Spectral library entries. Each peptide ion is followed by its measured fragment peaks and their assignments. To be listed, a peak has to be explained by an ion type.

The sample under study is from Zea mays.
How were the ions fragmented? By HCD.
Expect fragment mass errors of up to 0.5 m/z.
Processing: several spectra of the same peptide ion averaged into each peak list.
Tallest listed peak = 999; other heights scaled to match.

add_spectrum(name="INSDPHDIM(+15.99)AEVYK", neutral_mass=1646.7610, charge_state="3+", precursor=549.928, peaks={147.16: (835, "y1"), 200.22: (174, "a2"), 310.22: (999, "y2"), 430.30: (210, "b4"), 600.99: (433, "y10-H2O++"), 756.46: (393, "y6"), 757.51: (124, "y6 iso1"), 768.07: (933, "y13++"), 779.42: (180, "b7"), 869.52: (367, "y7"), 984.56: (912, "y8"), 985.53: (339, "y8 iso1"), 1121.60: (233, "y9"), 1218.67: (256, "y10")})
Assignment confidence: 99%

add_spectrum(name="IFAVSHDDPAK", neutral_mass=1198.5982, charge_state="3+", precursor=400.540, peaks={233.22: (362, "a2"), 315.28: (999, "y3"), 385.32: (111, "y7++"), 545.34: (158, "y5"), 682.42: (144, "y6"), 769.45: (381, "y7"), 868.50: (118, "y8"), 869.49: (37, "y8 iso1")})
Assignment confidence: 99%